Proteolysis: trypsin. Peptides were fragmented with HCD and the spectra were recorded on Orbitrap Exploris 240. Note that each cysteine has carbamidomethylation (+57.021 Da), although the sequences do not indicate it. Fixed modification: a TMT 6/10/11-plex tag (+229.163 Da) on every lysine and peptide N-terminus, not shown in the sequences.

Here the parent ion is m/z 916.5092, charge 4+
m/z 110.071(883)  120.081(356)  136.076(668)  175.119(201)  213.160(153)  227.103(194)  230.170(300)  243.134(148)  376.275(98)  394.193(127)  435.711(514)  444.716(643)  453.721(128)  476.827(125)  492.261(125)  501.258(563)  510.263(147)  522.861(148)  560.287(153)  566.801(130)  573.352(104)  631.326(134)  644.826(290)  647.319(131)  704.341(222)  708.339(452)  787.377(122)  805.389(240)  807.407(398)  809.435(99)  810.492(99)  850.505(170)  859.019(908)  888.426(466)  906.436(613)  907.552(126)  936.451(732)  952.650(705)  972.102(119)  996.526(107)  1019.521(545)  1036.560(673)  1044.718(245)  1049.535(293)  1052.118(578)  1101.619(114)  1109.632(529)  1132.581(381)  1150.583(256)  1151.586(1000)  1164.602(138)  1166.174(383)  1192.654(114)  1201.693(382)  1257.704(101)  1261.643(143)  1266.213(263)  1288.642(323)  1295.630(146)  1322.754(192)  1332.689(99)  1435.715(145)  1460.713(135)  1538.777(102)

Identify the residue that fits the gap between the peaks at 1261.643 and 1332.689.
That is a gap of 71.046, so it matches alanine (A) (residue mass 71.037).

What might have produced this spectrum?
DGSASGTTLLEALDCILPPTRPTDKPLRLP, almost certain, 99%

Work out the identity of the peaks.
y13++ = 859.02; y6+ = 952.65; b8+ = 906.44; y16++ = 1052.12; b9+ = 1019.52; y17++ = 1109.63; b8-H2O+ = 888.43; y18++ = 1166.17; y19++ = 1201.69; cleaved tag = 230.17; y20++ = 1266.21; b7+ = 805.39; b6+ = 704.34; y21++ = 1322.75; y13-NH3++ = 850.51; b4+ = 560.29; b11+ = 1261.64; b5+ = 647.32; y6++ = 476.83; b7-H2O+ = 787.38; y15++ = 972.10; y20-NH3++ = 1257.70; b12+ = 1332.69; y12++ = 810.49

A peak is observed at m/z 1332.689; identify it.
m/z 1332.689 is assigned as b12+, that is, the first 12 residues (DGSASGTTLLEA), charge 1+.

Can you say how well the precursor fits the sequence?
Theory gives m/z 916.5102; the error is then -1.1 ppm.

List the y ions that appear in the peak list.
y6, y12, y13, y15, y16, y17, y18, y19, y20 and y21.

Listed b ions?
b4, b5, b6, b7, b8, b9, b11 and b12.